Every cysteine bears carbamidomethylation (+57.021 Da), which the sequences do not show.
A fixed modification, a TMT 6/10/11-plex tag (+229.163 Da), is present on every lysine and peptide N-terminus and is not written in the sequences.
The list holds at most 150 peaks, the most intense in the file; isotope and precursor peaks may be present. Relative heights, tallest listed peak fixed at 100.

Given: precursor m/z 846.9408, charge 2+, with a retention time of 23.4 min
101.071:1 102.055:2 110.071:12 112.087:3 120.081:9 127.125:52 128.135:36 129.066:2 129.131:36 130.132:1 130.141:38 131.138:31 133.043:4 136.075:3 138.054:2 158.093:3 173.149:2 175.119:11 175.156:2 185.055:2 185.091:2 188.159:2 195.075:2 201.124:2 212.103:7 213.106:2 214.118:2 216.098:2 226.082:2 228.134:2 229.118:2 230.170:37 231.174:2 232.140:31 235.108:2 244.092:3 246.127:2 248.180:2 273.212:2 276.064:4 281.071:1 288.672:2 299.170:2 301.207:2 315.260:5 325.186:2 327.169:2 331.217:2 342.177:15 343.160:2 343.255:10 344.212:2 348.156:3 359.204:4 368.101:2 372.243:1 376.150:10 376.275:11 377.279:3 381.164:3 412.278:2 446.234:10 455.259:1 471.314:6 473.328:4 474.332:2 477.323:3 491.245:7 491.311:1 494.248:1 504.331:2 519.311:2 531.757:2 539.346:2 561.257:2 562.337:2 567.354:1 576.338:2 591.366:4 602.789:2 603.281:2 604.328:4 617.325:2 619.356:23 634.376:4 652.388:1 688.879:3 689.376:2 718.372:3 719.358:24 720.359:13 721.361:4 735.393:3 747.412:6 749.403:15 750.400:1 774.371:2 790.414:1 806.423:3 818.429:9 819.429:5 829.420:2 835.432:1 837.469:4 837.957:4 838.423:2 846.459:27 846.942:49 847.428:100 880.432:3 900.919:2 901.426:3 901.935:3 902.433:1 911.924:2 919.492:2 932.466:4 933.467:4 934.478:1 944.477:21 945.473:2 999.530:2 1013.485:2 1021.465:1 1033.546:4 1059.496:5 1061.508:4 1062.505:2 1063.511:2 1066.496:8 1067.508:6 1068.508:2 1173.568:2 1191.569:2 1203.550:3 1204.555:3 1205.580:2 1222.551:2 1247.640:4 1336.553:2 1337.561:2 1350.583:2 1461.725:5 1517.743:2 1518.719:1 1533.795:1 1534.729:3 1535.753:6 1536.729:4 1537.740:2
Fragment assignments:
  175.119 y1
  232.140 y2
  446.234 y4
  561.257 y5
  774.371 y7
  944.477 y9
  1059.496 y10
  1222.551 y11
  343.255 b1
  471.314 b2
  634.376 b3
  749.403 b4
  806.423 b5
  919.492 b6
  1033.546 b7
  1247.640 b9
  1461.725 b11
  158.093 y1-17
  602.789 y11-18(2+)
  603.281 y11-17(2+)
  315.260 a1
  838.423 precursor-17(2+)
  846.942 precursor(2+)
  101.071 imm Q
  112.087 imm R-17
  136.075 imm Y
  230.170 tag ion
  127.125 reporter ion
  128.135 reporter ion
  129.131 reporter ion
  130.132 reporter ion
  130.141 reporter ion
  131.138 reporter ion
  231.174 tag ion 13C
  750.400 b4 13C
  945.473 y9 13C
Putative peptide: IQYN(+0.98)GLNVDVDGR [very high]
Modifications: deamidation on N4
Molecular formula: C70[13C]4H118N19[15N]O25
Calculated monoisotopic mass: 1691.8682 Da
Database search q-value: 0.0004
Organism: Gallus gallus
Residues the ladder does not order: V10-D11

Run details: The sample was obtained from Gallus gallus. Recorded for this sample: strain: specific-pathogen-free chicken; material: bursa of Fabricius; fraction: 5. The digesting enzyme was trypsin. Spectra from Q Exactive Plus, fragmentation method HCD.